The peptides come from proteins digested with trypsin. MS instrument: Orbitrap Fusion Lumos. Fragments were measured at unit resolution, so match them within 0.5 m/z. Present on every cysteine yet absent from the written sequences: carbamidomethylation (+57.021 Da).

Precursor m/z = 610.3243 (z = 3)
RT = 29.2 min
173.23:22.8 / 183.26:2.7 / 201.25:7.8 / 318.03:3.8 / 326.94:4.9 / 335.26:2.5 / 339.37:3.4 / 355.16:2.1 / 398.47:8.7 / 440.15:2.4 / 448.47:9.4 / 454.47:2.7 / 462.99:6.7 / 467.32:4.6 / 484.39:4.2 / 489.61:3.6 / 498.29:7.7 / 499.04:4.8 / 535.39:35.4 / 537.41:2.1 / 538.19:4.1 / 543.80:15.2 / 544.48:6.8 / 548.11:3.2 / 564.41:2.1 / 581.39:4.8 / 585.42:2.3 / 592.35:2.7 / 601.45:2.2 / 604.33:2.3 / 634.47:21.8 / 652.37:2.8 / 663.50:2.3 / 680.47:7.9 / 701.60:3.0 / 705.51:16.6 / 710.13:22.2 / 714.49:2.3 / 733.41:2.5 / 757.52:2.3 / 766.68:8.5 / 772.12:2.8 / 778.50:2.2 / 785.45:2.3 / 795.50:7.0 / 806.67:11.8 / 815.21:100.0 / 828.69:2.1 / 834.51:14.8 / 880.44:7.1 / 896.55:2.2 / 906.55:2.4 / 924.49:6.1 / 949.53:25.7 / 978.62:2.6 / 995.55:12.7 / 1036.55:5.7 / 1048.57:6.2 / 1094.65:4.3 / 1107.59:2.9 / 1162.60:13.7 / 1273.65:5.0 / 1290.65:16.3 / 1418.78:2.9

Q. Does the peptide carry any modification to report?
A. Modifications to report: none.

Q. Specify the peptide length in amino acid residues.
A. It has 16 residues.

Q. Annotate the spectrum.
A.
815.21 y14++
535.39 y4+
949.53 y8+
173.23 a2+
710.13 y12++
634.47 y5+
705.51 y6+
1290.65 y11+
543.80 y14+++
834.51 y7+
1162.60 y10+
995.55 b9+
448.47 y3+
766.68 y13++
201.25 b2+
498.29 b9++
1048.57 y9+
1273.65 y11-NH3+
1418.78 y12+
183.26 b2-H2O+
978.62 b9-NH3+
335.26 y2+
757.52 y13-H2O++

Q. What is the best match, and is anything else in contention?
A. TVPLKQNVDEAVSLCR, 0.99